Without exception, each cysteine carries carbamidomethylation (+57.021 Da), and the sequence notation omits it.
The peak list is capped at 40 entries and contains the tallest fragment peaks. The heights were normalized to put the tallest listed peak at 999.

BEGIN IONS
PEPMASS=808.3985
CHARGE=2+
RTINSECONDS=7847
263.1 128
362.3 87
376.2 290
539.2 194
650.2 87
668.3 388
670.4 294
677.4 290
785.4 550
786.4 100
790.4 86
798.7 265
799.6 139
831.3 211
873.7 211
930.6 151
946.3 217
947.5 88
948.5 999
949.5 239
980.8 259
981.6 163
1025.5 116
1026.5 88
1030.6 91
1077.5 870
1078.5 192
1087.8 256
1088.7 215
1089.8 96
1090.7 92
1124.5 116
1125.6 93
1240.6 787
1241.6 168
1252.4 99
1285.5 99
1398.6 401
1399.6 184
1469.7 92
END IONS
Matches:
#1 DFLYEYDPELIAK | 99%
Calculated monoisotopic mass: 1614.7817 Da
Cleavages seen: 9 of 12
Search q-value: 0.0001
Measured neutral mass: 1614.782 Da
Ions assigned:
263.1 b2
376.2 b3
539.2 b4
650.2 b5-H2O
668.3 b5
670.4 y6
677.4 y11 2+
785.4 y7
786.4 y7 iso1
831.3 b6
946.3 b7
947.5 b7 iso1
948.5 y8
949.5 y8 iso1
1025.5 b8-H2O
1026.5 b8-H2O iso1
1077.5 y9
1078.5 y9 iso1
1240.6 y10
1241.6 y10 iso1
1285.5 b10
1398.6 b11
1399.6 b11 iso1
1469.7 b12

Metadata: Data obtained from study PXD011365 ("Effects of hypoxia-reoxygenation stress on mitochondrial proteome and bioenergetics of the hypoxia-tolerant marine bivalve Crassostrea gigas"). Biological source: Magallana gigas. Conditions of this sample: material: gill mitochondria; extract: phosphoprotein-enriched mitochondrial proteins. The digestion used trypsin. The data were collected using CID fragmentation. Fragments were measured at unit resolution, so match them within 0.5 m/z.